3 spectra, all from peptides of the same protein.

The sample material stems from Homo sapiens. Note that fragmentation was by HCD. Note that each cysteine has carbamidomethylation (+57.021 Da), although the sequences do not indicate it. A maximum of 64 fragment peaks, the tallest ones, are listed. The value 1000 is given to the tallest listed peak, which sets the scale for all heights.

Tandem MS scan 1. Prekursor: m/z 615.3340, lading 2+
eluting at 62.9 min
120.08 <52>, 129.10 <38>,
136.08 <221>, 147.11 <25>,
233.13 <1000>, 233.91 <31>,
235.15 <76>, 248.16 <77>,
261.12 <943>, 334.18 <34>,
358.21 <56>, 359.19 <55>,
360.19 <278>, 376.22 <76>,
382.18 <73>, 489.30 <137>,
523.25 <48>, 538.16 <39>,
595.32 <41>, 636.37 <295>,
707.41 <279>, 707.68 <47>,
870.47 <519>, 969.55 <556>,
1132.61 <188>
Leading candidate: PYVYAFLQTK
Estimated confidence: confident, 99%
Close rivals: n/a
Peak annotations: 147.11 is y1, 248.16 is y2, 376.22 is y3, 489.30 is y4, 636.37 is y5, 707.41 is y6, 870.47 is y7, 969.55 is y8, 1132.61 is y9, 261.12 is b2, 360.19 is b3, 523.25 is b4, 129.10 is y1-18, 358.21 is y3-18, 359.19 is y3-17, 233.13 is a2, 334.18 is internal-VYA, 382.18 is internal-YAF, 120.08 is imm. F, 136.08 is imm. Y

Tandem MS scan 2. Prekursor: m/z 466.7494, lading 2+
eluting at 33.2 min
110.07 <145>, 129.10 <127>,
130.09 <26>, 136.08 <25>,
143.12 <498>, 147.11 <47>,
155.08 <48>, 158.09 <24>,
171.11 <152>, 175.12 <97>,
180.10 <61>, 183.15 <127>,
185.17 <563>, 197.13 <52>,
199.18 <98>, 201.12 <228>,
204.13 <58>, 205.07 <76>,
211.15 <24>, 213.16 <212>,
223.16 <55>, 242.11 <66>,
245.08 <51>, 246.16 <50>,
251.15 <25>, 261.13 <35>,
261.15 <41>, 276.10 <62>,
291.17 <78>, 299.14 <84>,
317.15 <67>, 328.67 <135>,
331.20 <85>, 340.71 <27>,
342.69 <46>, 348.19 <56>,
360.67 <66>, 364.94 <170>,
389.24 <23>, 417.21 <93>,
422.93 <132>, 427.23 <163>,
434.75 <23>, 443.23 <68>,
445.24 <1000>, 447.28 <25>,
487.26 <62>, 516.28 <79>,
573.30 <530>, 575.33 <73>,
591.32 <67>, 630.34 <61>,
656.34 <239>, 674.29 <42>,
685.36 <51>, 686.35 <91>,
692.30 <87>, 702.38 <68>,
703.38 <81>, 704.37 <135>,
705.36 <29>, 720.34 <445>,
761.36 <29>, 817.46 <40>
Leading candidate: VIM[+15.9949]GAPGSGK
Estimated confidence: confident, 99%
Close rivals: n/a
Peak annotations: 147.11 is y1, 204.13 is y2, 291.17 is y3, 348.19 is y4, 445.24 is y5, 516.28 is y6, 573.30 is y7, 720.34 is y8, 360.67 is y8^2, 213.16 is b2, 417.21 is b4, 129.10 is y1-18, 130.09 is y1-17, 427.23 is y5-18, 656.34 is y8-64, 328.67 is y8-64^2, 185.17 is a2, 434.75 is parent-64^2, 155.08 is internal-PG, 205.07 is internal-M[+15.9949]G, 242.11 is internal-PGS, 261.13 is internal-IM[+15.9949], 276.10 is internal-M[+15.9949]GA, 299.14 is internal-PGSG

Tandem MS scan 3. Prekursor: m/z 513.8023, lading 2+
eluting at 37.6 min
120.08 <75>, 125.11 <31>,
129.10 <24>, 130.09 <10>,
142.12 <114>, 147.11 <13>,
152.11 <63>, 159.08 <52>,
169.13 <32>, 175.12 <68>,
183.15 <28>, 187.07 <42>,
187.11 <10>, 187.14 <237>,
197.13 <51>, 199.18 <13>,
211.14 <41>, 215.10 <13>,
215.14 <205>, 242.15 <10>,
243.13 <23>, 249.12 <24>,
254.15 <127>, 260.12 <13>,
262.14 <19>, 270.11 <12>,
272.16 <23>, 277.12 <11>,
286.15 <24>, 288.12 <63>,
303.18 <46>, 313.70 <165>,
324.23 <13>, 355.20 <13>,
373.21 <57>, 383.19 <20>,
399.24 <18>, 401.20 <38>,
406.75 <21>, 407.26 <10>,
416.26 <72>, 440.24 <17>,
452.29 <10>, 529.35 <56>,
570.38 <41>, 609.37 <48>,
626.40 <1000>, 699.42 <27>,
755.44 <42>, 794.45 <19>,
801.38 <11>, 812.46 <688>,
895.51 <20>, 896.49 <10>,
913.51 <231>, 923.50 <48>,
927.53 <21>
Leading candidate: LTGEPLIQR
Estimated confidence: confident, 99%
Close rivals: n/a
Peak annotations: 175.12 is y1, 303.18 is y2, 416.26 is y3, 529.35 is y4, 626.40 is y5, 313.70 is y5^2, 755.44 is y6, 812.46 is y7, 913.51 is y8, 215.14 is b2, 272.16 is b3, 401.20 is b4, 286.15 is y2-17, 399.24 is y3-17, 609.37 is y5-17, 794.45 is y7-18, 895.51 is y8-18, 896.49 is y8-17, 197.13 is b2-18, 254.15 is b3-18, 383.19 is b4-18, 187.14 is a2, 373.21 is a4, 159.08 is internal-TG, 183.15 is internal-PL-28, 187.07 is internal-GE, 211.14 is internal-PL, 242.15 is internal-IQ, 270.11 is internal-TGE-18, 288.12 is internal-TGE, 324.23 is internal-PLI, 452.29 is internal-PLIQ

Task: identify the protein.
GTP:AMP phosphotransferase AK3, mitochondrial (AK3, Q9UIJ7).

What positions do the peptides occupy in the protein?
VIMGAPGSGK (11-20), LTGEPLIQR (153-161), PYVYAFLQTK (206-215).

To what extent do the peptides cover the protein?
Of the 227 residues in the protein, the peptides cover 29, or 13%.